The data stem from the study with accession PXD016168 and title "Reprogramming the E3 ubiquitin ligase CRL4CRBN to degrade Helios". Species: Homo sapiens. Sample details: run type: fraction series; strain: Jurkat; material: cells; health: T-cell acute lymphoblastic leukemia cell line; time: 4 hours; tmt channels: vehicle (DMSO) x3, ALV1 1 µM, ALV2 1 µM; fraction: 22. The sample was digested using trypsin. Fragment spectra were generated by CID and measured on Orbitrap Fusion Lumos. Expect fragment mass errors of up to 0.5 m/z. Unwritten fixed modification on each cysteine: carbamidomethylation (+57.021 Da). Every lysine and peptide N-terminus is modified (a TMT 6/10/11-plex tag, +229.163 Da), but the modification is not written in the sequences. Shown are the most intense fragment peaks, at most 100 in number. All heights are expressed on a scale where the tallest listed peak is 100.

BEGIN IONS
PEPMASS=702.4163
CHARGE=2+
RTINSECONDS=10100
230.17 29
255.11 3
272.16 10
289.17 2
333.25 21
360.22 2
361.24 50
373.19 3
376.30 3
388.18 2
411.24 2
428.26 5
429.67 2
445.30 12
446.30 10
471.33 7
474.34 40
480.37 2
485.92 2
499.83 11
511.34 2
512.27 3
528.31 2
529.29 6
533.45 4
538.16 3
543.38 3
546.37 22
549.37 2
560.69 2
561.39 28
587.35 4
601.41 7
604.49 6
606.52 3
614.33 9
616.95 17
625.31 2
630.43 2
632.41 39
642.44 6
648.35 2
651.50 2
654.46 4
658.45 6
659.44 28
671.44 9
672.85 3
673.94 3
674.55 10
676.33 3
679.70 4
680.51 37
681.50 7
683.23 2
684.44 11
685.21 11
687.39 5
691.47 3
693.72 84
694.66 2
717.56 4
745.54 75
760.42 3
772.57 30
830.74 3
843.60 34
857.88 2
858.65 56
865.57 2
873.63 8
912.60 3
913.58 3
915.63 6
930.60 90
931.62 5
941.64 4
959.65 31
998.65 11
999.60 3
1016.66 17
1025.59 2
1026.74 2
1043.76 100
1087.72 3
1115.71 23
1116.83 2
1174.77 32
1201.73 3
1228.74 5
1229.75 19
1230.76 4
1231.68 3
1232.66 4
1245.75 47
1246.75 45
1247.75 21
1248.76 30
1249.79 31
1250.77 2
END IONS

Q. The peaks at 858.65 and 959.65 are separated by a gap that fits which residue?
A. The separation is 101.00, consistent with threonine (T) at residue mass 101.05.

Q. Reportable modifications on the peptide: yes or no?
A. No, none.

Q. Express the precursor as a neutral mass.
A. 1402.818 Da, obtained as 2 × (m/z − 1.00728).

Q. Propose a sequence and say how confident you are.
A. MLSALLTGVNR
Assignment confidence: 99%

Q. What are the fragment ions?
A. 272.16 = y2-NH3 | 289.17 = y2 | 333.25 = a1 | 361.24 = b1 | 428.26 = y4-NH3 | 445.30 = y4 | 474.34 = b2 | 528.31 = y5-H2O | 529.29 = y5-NH3 | 533.45 = a3 | 543.38 = b3-H2O | 546.37 = y5 | 561.39 = b3 | 604.49 = a4 | 614.33 = b4-H2O | 632.41 = b4 | 642.44 = y6-NH3 | 659.44 = y6 | 693.72 = precursor-H2O++ | 717.56 = a5 | 745.54 = b5 | 772.57 = y7 | 843.60 = y8 | 858.65 = b6 | 912.60 = y9-H2O | 930.60 = y9 | 941.64 = b7-H2O | 959.65 = b7 | 998.65 = b8-H2O | 999.60 = b8-H2O isotope | 1016.66 = b8 | 1025.59 = y10-H2O | 1026.74 = y10-NH3 | 1043.76 = y10 | 1087.72 = a9 | 1115.71 = b9 | 1116.83 = b9 isotope | 1229.75 = b10 | 1230.76 = b10 isotope

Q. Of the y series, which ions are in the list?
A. y2, y4, y5, y6, y7, y8, y9 and y10.